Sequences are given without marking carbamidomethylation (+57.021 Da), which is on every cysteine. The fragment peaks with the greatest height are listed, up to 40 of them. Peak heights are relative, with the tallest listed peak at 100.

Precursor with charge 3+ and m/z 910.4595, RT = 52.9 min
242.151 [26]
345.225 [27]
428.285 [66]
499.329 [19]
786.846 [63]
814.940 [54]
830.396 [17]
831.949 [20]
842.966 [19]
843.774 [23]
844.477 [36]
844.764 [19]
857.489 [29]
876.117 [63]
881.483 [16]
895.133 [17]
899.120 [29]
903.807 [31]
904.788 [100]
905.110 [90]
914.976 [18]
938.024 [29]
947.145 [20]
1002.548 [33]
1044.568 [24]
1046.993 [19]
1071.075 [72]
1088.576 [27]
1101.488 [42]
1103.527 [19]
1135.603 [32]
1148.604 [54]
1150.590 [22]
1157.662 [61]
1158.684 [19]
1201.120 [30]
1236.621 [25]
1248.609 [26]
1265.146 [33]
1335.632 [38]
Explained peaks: [(1044.568, "y9"), (1157.662, "y10 +I"), (814.940, "y14^2+"), (914.976, "y16^2+ +AE"), (242.151, "b2 +IQ"), (1101.488, "b9"), (786.846, "b13^2+"), (904.788, "p-NH3^3+")]
ID: IQHELEEAEERADIAESQVNKLR + a sodium ion in place of a proton (+21.982 Da) (site open) [20%]; alternatively LQHELEEAEERADIAESQVNKLR and a sodium ion in place of a proton (+21.982 Da), position not fixed by the fragments [20%]
The sequence fits with Ile and with Leu.
Measured neutral mass: 2728.357 Da

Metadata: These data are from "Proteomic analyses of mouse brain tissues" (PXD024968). Sample organism: Mus musculus. enzyme=trypsin. Fragmentation was carried out by HCD, with Q Exactive HF as the instrument.